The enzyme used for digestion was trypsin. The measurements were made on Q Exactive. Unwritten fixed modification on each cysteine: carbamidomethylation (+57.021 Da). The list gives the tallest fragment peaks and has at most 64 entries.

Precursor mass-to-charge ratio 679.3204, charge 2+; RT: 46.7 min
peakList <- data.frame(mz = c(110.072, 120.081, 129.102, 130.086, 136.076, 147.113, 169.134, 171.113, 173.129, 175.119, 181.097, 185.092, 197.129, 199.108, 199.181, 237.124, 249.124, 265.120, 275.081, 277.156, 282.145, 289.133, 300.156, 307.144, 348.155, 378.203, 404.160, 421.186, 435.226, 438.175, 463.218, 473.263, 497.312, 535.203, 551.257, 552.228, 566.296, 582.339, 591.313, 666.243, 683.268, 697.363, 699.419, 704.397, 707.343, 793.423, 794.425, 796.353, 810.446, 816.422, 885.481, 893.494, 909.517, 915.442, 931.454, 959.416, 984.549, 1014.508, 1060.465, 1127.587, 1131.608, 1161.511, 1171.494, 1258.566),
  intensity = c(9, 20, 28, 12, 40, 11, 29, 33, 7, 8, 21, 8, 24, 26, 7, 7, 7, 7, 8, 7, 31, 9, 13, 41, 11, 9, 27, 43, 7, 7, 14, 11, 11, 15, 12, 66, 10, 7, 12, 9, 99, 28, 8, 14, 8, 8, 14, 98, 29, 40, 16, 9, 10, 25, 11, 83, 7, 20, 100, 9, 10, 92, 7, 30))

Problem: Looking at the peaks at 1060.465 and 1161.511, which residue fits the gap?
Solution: The match is threonine (T): gap 101.046, residue mass 101.048.

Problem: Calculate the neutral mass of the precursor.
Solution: 1356.626 Da, the result of (m/z minus 1.00728) times 2.

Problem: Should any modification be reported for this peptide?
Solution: Modifications to report: none.

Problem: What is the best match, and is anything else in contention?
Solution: VPTTYLMMNCK (very strong)

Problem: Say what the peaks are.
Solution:
mz,ion
147.113,y1
307.144,y2
421.186,y3
552.228,y4
683.268,y5
796.353,y6
959.416,y7
1060.465,y8
1161.511,y9
1258.566,y10
197.129,b2
129.102,y1-H2O
130.086,y1-NH3
289.133,y2-H2O
404.160,y3-NH3
535.203,y4-NH3
666.243,y5-NH3
169.134,a2
171.113,int. PT-CO
181.097,int. PT-H2O
199.108,int. PT
237.124,int. TY-CO
265.120,int. TY
275.081,int. NC
277.156,int. YL
282.145,int. PTT-H2O
300.156,int. PTT
378.203,int. TYL
463.218,int. PTTY
707.343,int. PTTYLM
136.076,imm(Y)